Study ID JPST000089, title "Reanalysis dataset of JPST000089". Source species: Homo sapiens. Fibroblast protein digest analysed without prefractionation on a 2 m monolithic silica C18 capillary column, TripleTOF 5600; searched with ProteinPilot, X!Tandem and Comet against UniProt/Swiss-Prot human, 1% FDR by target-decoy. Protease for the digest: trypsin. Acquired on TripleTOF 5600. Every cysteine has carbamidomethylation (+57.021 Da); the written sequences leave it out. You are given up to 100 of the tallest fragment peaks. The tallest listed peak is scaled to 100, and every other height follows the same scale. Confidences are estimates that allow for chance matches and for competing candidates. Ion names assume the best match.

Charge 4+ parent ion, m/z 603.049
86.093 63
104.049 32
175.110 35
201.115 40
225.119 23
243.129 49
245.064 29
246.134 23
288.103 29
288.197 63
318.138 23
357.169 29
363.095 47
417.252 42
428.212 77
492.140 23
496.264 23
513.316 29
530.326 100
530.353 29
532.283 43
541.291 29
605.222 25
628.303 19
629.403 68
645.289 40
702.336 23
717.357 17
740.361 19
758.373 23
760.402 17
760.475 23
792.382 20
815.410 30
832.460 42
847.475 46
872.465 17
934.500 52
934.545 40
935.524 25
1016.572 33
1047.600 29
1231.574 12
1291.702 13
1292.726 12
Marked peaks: 417.252 y3 | 530.326 y4 | 629.403 y5 | 847.475 y7 | 934.500 y8 | 1047.600 y9 | 428.212 b4 | 541.291 b5 | 363.095 int. SCD | 492.140 int. SCDE
Top candidate: DLQAICGISCDELSSMVLELR
Estimated probability: 90%
Runners-up: nothing close
Modified residues: only the fixed ones
Formula: C99H169N27O36S3
Theoretical neutral mass: 2408.1386 Da
Share of listed intensity explained: 34%
Bond coverage: 8 of 20
Source protein: Thrombospondin-1 (THBS1, P07996)
Protein's organism: Homo sapiens
Residues whose order the peaks leave open: D1-A4, C6-E12, S15-M16, E19-R21